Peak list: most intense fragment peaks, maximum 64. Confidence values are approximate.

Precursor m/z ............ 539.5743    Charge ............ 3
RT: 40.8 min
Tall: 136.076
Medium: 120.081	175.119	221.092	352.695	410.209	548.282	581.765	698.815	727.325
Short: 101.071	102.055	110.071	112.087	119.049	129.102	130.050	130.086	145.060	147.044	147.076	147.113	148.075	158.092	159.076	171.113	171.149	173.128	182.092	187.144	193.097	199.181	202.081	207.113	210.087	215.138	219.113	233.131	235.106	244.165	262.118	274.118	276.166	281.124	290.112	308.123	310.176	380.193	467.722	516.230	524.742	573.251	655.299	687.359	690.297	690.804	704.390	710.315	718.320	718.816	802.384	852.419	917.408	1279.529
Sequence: YGSFNNDDRPFER (prob. 99%)
Chemical formula: C70H97N21O24
Precursor mass error: -0.3 ppm
Matched intensity: 78%
Neutral mass: 1615.701 Da
Stretches of unproven order: P10-E12
Peak identities: 102.055 (immonium E) | 112.087 (immonium R-NH3) | 120.081 (immonium F) | 136.076 (immonium Y) | 145.060 (int GS) | 158.092 (y1-NH3) | 175.119 (y1) | 193.097 (a2) | 207.113 (int SF-CO) | 221.092 (b2) | 235.106 (int SF) | 262.118 (int FN) | 290.112 (b3-H2O) | 308.123 (b3) | 352.695 (y5++) | 410.209 (y6++) | 467.722 (y7++) | 516.230 (y8-NH3++) | 524.742 (y8++) | 548.282 (y4) | 573.251 (y9-NH3++) | 581.765 (y9++) | 655.299 (y10++) | 687.359 (y5-NH3) | 690.297 (y11-NH3++) | 690.804 (y11-NH3++ M+1) | 698.815 (y11++) | 704.390 (y5) | 718.320 (y12-H2O++) | 718.816 (y12-NH3++) | 727.325 (y12++) | 802.384 (y6-NH3) | 917.408 (y7-NH3)

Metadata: The sample material stems from Drosophila melanogaster. The proteins had been digested by trypsin. Tandem mass spectra were obtained on Q Exactive by means of HCD fragmentation.